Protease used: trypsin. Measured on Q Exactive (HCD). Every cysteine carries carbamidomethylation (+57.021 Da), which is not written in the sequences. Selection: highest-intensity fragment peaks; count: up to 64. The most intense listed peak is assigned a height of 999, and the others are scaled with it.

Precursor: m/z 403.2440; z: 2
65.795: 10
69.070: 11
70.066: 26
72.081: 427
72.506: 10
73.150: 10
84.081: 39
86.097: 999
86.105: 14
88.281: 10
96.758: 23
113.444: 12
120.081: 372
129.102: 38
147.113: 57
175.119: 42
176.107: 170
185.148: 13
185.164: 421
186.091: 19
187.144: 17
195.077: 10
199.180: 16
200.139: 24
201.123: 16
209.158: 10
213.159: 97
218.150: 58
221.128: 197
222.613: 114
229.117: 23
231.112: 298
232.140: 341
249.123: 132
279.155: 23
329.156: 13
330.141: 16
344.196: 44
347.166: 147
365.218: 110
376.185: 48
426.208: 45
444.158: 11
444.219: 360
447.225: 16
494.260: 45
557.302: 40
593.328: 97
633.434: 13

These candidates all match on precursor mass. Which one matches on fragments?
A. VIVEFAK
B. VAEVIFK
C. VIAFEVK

A

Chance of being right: 99%
Fragment annotation: 72.081 -> imm. V, 84.081 -> imm. K-NH3, 86.097 -> imm. L/I, 120.081 -> imm. F, 129.102 -> y(1)-H2O, 147.113 -> y(1), 185.164 -> a(2), 200.139 -> y(2)-H2O, 201.123 -> y(2)-NH3, 213.159 -> b(2), 218.150 -> y(2), 229.117 -> internal VE, 365.218 -> y(3), 376.185 -> internal VEF, 447.225 -> internal VEFA, 494.260 -> y(4), 593.328 -> y(5)